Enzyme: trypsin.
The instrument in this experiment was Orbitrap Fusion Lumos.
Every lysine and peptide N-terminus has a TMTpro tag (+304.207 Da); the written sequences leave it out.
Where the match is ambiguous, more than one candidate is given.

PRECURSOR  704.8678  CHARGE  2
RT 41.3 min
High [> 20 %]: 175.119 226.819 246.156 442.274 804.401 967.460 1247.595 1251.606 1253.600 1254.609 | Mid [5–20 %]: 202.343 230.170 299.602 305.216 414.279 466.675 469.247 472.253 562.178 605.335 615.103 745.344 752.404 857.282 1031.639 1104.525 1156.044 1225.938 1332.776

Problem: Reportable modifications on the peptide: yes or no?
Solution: None.

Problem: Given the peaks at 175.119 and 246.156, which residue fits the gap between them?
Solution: The difference is 71.037, which corresponds to alanine (A), residue mass 71.037.

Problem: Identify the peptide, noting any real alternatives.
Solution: HYFANPEAR - 99%

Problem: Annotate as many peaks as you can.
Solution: y(1) +R 175.119, y(2) +A 246.156, y(4) +PE 472.253, y(7) +FAN 804.401, y(8) +Y 967.460, b(1) +H 442.274, b(2) +Y 605.335, b(3) +F 752.404, b(5)^2 +AN 469.247, a(1) 414.279, whole tag 305.216

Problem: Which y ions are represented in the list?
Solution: y1, y2, y4, y7 and y8.